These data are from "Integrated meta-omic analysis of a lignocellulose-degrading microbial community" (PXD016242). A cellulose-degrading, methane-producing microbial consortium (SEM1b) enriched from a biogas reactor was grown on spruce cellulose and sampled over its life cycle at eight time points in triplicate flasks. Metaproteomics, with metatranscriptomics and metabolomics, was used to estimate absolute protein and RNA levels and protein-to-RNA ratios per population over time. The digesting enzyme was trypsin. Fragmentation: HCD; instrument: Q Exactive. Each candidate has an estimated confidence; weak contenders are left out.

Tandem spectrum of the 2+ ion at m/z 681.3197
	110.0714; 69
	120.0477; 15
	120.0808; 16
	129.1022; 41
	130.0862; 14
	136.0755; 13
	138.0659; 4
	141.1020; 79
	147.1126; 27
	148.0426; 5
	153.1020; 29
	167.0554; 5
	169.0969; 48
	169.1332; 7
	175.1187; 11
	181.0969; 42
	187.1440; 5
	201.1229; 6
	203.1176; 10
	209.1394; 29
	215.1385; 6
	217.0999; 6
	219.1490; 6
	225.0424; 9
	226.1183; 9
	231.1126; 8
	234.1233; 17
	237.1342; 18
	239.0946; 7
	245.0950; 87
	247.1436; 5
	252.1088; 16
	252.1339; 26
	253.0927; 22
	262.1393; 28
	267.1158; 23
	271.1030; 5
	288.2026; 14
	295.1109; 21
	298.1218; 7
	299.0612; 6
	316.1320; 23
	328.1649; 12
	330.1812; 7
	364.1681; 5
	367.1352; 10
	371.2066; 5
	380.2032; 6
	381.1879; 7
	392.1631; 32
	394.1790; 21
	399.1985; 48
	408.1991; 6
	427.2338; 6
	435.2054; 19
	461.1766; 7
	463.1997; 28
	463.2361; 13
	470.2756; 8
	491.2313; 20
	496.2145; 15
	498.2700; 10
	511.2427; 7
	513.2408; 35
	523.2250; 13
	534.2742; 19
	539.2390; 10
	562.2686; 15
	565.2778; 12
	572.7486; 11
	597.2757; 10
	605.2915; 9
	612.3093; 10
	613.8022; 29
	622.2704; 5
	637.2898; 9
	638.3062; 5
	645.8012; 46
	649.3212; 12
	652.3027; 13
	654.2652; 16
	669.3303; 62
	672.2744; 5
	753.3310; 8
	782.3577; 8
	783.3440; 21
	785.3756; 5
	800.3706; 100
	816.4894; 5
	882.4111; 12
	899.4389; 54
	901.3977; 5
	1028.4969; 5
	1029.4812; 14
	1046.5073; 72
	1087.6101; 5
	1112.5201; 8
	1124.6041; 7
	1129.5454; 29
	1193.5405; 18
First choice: APM(+15.99)FVMGVNHDK
Confidence in the match: 0.99
Molecular formula: C59H92N16O17S2 | Calculated mass: 1360.6268 Da | Precursor error: -1.4 ppm | Explained intensity: 75% | Bonds covered: 11 of 11 | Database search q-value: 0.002 | Peptide ends: one end was not made by the enzyme | Residues the ladder does not order: none
Matched peaks:
| m/z | ion |
|---|---|
| 147.1126 | y1 |
| 262.1393 | y2 |
| 399.1985 | y3 |
| 513.2408 | y4 |
| 612.3093 | y5 |
| 669.3303 | y6 |
| 800.3706 | y7 |
| 899.4389 | y8 |
| 1046.5073 | y9 |
| 1193.5405 | y10 |
| 597.2757 | y10++ |
| 645.8012 | y11++ |
| 169.0969 | b2 |
| 316.1320 | b3 |
| 463.1997 | b4 |
| 562.2686 | b5 |
| 129.1022 | y1-H2O |
| 130.0862 | y1-NH3 |
| 381.1879 | y3-H2O |
| 496.2145 | y4-NH3 |
| 652.3027 | y6-NH3 |
| 782.3577 | y7-H2O |
| 783.3440 | y7-NH3 |
| 882.4111 | y8-NH3 |
| 1028.4969 | y9-H2O |
| 1029.4812 | y9-NH3 |
| 1129.5454 | y10-CH4SO |
| 565.2778 | y10-CH4SO++ |
| 613.8022 | y11-CH4SO++ |
| 637.2898 | y11-NH3++ |
| 252.1339 | b3-CH4SO |
| 298.1218 | b3-H2O |
| 498.2700 | b5-CH4SO |
| 141.1020 | a2 |
| 435.2054 | a4 |
| 534.2742 | a5 |
| 649.3212 | precursor-CH4SO++ |
| 217.0999 | internal-PM(+15.99)-CO |
| 219.1490 | internal-FV-CO |
| 245.0950 | internal-PM(+15.99) |
| 247.1436 | internal-FV |
| 252.1088 | internal-NH |
| 253.0927 | internal-HD |
| 267.1158 | internal-M(+15.99)F-CO |
| 295.1109 | internal-M(+15.99)F |
| 367.1352 | internal-NHD |
| 392.1631 | internal-PM(+15.99)F |
| 394.1790 | internal-M(+15.99)FV |
| 408.1991 | internal-GVNH |
| 491.2313 | internal-PM(+15.99)FV |
| 622.2704 | internal-PM(+15.99)FVM |
| 110.0714 | H immonium |
| 120.0808 | F immonium |